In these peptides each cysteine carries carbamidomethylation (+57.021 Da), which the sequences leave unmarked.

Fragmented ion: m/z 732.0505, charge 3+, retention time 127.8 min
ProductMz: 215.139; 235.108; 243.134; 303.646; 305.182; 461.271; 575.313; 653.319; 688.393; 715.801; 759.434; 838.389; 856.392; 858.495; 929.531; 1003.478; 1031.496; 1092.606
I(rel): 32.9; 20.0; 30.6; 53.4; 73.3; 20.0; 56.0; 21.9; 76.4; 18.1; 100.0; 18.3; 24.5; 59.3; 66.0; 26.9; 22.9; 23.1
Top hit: ELIEDAQGFVYAVAINGVTGK
Est. probability: 99%
Matched intensity: 87%
Explained peaks: a2 (215.139) | internal-YA (235.108) | b2 (243.134) | y3 (305.182) | y5 (461.271) | y6 (575.313) | b6-H2O (653.319) | y7 (688.393) | y8 (759.434) | b8-H2O (838.389) | b8 (856.392) | y9 (858.495) | y10 (929.531) | b9 (1003.478) | y11 (1092.606)

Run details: The analysed material came from Streptococcus mutans serotype C. The sample: material: cytoplasmic membrane; medium: Terleckyj defined medium; genotype: sfp deletion. Proteolytic enzyme: trypsin. Spectrometer: Q Exactive HF.